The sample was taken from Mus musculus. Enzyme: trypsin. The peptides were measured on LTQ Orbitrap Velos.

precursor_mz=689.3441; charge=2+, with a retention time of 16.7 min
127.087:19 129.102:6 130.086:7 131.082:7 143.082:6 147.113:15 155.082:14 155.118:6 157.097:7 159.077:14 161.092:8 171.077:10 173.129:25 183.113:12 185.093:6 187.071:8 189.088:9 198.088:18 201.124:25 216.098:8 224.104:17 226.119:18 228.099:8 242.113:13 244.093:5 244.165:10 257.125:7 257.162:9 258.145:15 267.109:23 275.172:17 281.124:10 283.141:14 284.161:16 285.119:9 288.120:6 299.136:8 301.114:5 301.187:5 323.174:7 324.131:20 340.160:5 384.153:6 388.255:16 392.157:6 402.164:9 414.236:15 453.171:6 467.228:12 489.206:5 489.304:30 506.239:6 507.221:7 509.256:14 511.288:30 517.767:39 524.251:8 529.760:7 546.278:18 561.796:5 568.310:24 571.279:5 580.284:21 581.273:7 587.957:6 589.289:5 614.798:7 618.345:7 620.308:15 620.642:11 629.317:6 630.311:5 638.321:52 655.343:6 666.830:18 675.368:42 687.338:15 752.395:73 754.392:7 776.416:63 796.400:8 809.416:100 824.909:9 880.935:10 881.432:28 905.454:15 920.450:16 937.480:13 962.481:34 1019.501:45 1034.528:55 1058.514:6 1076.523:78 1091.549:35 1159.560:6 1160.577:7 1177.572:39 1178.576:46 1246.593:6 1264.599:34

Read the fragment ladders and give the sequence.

The precursor's neutral mass is 1376.674 Da, given m/z 689.3441 and charge 2+.

Reading from the C-terminal end, the y series starts at water plus a proton (19.018):
y1 147.113: +128.095 = K
y2 275.172: +128.059 = Q
y3 388.255: +113.083 = L/I
y4 489.304: +101.049 = T
y5 618.345: +129.041 = E
y6 675.368: +57.023 = G
y7 776.416: +101.048 = T
y8 905.454: +129.038 = E
y9 962.481: +57.027 = G
y10 1019.501: +57.020 = G
y11 1076.523: +57.022 = G
y12 1177.572: +101.049 = T
y13 1264.599: +87.027 = S
Remaining mass between the last y ion and MH+: 113.08 = L/I

So the match is ISTGGGETGETLQK, and its mass works out to 1376.678 Da. Note that the steps do not separate L from I.

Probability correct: 0.99
Interpreted peaks: y1-H2O 129.102; y1-NH3 130.086; y1 147.113; a2 173.129; b2-H2O 183.113; int. TGG-H2O 198.088; b2 201.124; int. TGG 216.098; int. GGE 244.093; y2-H2O 257.162; y2-NH3 258.145; y2 275.172; b3-H2O 284.161; int. GET 288.120; int. GGGE 301.114; y3 388.255; y4 489.304; y11-H2O^2 529.760; y12-H2O^2 580.284; y12^2 589.289; y5 618.345; y6 675.368; y7 776.416; y8 905.454; y9 962.481; y10 1019.501; y11-H2O 1058.514; y11 1076.523; y12-H2O 1159.560; y12 1177.572; y12+i 1178.576; y13-H2O 1246.593; y13 1264.599